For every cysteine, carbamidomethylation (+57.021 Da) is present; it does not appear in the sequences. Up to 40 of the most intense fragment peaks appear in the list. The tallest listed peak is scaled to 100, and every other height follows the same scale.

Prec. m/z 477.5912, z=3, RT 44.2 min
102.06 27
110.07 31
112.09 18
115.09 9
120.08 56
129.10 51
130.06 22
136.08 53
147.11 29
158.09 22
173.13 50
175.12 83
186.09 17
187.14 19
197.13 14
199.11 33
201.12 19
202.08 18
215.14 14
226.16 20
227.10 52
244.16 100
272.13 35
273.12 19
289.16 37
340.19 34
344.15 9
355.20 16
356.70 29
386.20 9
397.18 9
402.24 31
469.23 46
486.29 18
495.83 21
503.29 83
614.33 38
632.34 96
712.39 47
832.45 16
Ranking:
1. ISNAAAASIETINR (confidence 98%)
Elemental formula: C59H103N19O22 | Calculated mass: 1429.7525 Da | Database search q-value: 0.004 | Protein: Protein translocase subunit SecD (secD, A0A1I7NEF8) | Protein positions: 159-172 | Order taken from the database: I1-S2, N3-A4, S8-I9
Explained peaks:
102.06 27 E immonium
110.07 31 unknown
112.09 18 R-NH3 immonium
115.09 9 unknown
120.08 56 unknown
129.10 51 unknown
130.06 22 unknown
136.08 53 unknown
147.11 29 unknown
158.09 22 y1-NH3
173.13 50 a2
175.12 83 y1
186.09 17 unknown
187.14 19 unknown
197.13 14 unknown
199.11 33 unknown
201.12 19 b2
202.08 18 unknown
215.14 14 unknown
226.16 20 unknown
227.10 52 unknown
244.16 100 unknown
272.13 35 y2-NH3
273.12 19 SNA internal
289.16 37 y2
340.19 34 unknown
344.15 9 SNAA internal
355.20 16 unknown
356.70 29 unknown
386.20 9 b4
397.18 9 unknown
402.24 31 y3
469.23 46 unknown
486.29 18 unknown
495.83 21 unknown
503.29 83 y4
614.33 38 y5-H2O
632.34 96 y5
712.39 47 unknown
832.45 16 y7

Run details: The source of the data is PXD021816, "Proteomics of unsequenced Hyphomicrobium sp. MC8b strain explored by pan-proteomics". Sampled organism(s): Hyphomicrobium sp. MC8b. Experimental condition: strain: MC8b; material: cells; medium: mineral minimal medium; time: exponential phase; genome: PRJEB40967. For digestion, trypsin was used. Measurements were performed with Q Exactive HF as the instrument.